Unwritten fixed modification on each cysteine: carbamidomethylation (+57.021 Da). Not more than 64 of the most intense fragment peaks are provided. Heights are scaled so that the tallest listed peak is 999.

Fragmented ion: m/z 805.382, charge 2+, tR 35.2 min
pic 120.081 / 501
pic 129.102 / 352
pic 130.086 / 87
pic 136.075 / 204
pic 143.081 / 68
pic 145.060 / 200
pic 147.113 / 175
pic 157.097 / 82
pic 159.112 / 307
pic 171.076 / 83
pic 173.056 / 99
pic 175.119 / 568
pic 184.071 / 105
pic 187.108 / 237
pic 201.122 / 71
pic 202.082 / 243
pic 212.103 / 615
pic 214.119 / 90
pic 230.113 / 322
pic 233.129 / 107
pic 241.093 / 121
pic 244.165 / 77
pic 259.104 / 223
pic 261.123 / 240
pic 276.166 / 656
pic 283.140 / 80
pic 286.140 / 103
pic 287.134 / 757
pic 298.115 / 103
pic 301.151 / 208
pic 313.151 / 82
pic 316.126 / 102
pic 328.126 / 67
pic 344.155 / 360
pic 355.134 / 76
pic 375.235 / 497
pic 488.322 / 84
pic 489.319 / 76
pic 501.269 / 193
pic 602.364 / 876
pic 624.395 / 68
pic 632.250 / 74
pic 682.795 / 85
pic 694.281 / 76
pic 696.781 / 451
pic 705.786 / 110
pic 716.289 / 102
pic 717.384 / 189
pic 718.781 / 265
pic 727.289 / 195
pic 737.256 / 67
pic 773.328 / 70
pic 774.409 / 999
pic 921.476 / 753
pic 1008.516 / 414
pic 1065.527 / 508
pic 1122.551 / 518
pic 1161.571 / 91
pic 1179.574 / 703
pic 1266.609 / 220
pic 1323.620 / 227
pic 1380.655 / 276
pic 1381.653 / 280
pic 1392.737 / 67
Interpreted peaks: 175.119 (y1) | 276.166 (y2) | 375.235 (y3) | 488.322 (y4) | 602.364 (y5) | 717.384 (y6) | 774.409 (y7) | 921.476 (y8) | 1008.516 (y9) | 1065.527 (y10) | 1122.551 (y11) | 1179.574 (y12) | 1266.609 (y13) | 1323.620 (y14) | 1380.655 (y15) | 230.113 (b2) | 287.134 (b3) | 344.155 (b4) | 1161.571 (y12-H2O) | 212.103 (b2-H2O) | 129.102 (int VG-CO) | 145.060 (int GS) | 157.097 (int VG) | 173.056 (int GD) | 184.071 (int GGS-H2O) | 201.122 (int VT) | 202.082 (int GGS) | 214.119 (int VGG) | 259.104 (int GGSG) | 301.151 (int VGGS) | 120.081 (F immonium) | 1381.653 (y15 13C)
Peptide call: [Carbamyl]-SVGGSGGGSFGDNLVTR
Conf.: 99%
Formula: C65H104N22O26 | Monoisotopic mass: 1608.7492 Da | Matched intensity: 74% | Protein match: Prelamin-A/C (LMNA, P02545) | Species: Homo sapiens | Observed mass: 1608.749 Da | Order not fixed by the main ion series: S1-V2

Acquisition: The origin of the sample is Homo sapiens. The sample: material: lung tissue; clinical group: adjacent non-tumor lung; method: label-free LC-MS/MS, Q Exactive, basic reversed-phase fractionation; fraction: bRPLC fraction 11. The peptides result from digestion with trypsin. The data were collected using HCD fragmentation.